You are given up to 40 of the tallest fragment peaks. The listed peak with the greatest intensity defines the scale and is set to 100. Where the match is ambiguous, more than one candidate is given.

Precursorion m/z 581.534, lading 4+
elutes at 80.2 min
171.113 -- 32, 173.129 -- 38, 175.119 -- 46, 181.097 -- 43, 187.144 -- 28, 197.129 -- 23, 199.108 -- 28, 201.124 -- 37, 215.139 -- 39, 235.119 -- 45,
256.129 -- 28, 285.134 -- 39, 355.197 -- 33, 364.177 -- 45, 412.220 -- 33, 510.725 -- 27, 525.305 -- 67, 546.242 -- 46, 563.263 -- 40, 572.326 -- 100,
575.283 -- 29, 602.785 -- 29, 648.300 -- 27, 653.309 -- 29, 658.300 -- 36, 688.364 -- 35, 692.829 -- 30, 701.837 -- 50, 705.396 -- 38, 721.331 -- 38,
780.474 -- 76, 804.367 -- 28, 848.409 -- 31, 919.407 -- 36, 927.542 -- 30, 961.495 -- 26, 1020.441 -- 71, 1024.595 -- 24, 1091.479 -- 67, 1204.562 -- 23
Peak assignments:
- y(1), 175.12
- y(4), 563.26
- y(6), 721.33
- b(1), 171.11
- b(3), 355.20
- b(5), 525.31
- y(4)-NH3, 546.24
Best match: (cam)-IPSAVGYQPTLATDMGTMQER (35%)
Precursor neutral mass: 2322.107 Da

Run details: The sample derives from Mus musculus. Conditions of this sample: genotype: wild type. The proteins had been digested by trypsin. Spectra were recorded on Q Exactive Plus using HCD fragmentation.